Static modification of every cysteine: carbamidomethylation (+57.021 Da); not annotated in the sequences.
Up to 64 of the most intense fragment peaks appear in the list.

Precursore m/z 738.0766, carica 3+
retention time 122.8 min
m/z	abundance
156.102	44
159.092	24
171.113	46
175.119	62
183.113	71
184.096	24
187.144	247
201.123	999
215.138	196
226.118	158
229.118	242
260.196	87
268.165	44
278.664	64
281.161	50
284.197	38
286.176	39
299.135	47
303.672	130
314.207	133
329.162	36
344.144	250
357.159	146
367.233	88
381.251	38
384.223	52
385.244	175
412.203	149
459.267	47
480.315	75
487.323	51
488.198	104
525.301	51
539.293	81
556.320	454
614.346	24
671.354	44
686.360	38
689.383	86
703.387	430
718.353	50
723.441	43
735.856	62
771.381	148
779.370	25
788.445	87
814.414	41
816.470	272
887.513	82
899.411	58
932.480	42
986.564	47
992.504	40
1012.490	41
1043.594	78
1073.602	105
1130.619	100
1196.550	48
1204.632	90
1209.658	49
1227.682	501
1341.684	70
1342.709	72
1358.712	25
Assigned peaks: 171.11 int VA, 175.12 y1, 187.14 a2, 215.14 b2, 226.12 int PGA, 268.17 int LPG, 278.66 y5++, 284.20 int IVA, 299.14 int PSGG, 314.21 b3, 357.16 int PGAM, 367.23 b4-H2O, 381.25 int VALP, 385.24 b4, 459.27 y4, 480.32 b5-H2O, 488.20 int PGAMM, 525.30 int PSGGLI, 539.29 y5-NH3, 556.32 y5, 614.35 y12++, 671.35 y13-NH3++, 686.36 y6-NH3, 703.39 y6, 723.44 b8, 816.47 y7, 986.56 y9, 1043.59 y10, 1130.62 y11, 1209.66 y12-H2O, 1227.68 y12, 1341.68 y13-NH3, 1358.71 y13
Match: TIVALPGAMMPSGGLIFPGNLR (90%)
Modified residues: none
Formula: C100H166N26O26S2
Precursor error: +7.8 ppm
Explained intensity: 55%
Bond coverage: 14 of 21
Species: Streptococcus mutans
Likely co-fragmented peptide: DLDIENGIHMWVVSDNLLK, 3+, precursor 737.71. Ions: 229.12 b2, 260.20 y2, 344.14 b3, 487.32 y4, 689.38 y6, 788.45 y7, 887.51 y8, 1073.60 y9, 1204.63 y10

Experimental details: Species: Streptococcus mutans serotype C. Experimental condition: material: cytoplasmic membrane; medium: Terleckyj defined medium; genotype: wild type. The enzyme used for digestion was trypsin. Instrument | Q Exactive HF.